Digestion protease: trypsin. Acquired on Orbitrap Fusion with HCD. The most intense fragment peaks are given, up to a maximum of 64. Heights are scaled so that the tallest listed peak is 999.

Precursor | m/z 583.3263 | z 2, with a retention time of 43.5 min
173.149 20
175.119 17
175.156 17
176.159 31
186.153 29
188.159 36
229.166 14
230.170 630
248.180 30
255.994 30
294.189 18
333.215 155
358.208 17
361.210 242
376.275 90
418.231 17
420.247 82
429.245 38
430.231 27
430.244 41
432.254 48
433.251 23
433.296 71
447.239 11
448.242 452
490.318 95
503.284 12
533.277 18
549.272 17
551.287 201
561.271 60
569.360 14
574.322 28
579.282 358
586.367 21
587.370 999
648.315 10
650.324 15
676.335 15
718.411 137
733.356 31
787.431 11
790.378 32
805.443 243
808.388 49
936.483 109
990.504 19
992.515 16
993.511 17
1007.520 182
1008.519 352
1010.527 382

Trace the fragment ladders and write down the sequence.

The precursor's neutral mass is 1164.638 Da, given m/z 583.3263 and charge 2+.

The y ions, taken from the C-terminus, build up from water plus a proton (19.018):
y1 376.275: +357.257 = K(+229.16)
y2 433.296: +57.021 = G
y3 490.318: +57.022 = G
y4 587.370: +97.052 = P
y5 718.411: +131.041 = M
y6 805.443: +87.032 = S
Difference between MH+ and the last y ion: 360.20 = M with the terminal +229.16

b ladder, starting at 1.007 for a proton, read from the N-terminus:
b1 361.210: +360.203 = M with the terminal +229.16
b2 448.242: +87.032 = S
b3 579.282: +131.040 = M
b4 676.335: +97.053 = P
b5 733.356: +57.021 = G
b6 790.378: +57.022 = G
Gap from the last b ion to MH+ - H2O: 357.26 = K(+229.16)

With a calculated mass of 1164.640 Da, (tmt)-MSMPGGK(tmt) is the matched peptide.

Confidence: firm
Fragment ions: 587.370 -> y4, 230.170 -> intact tag, 448.242 -> b2, 579.282 -> b3, 805.443 -> y6, 361.210 -> b1, 551.287 -> a3, 333.215 -> a1, 718.411 -> y5, 490.318 -> y3, 376.275 -> y1, 420.247 -> a2, 433.296 -> y2, 561.271 -> b3-H2O, 790.378 -> b6, 733.356 -> b5, 574.322 -> precursor-H2O 2+, 430.231 -> b2-H2O, 294.189 -> y4 2+, 676.335 -> b4, 569.360 -> y4-H2O, 787.431 -> y6-H2O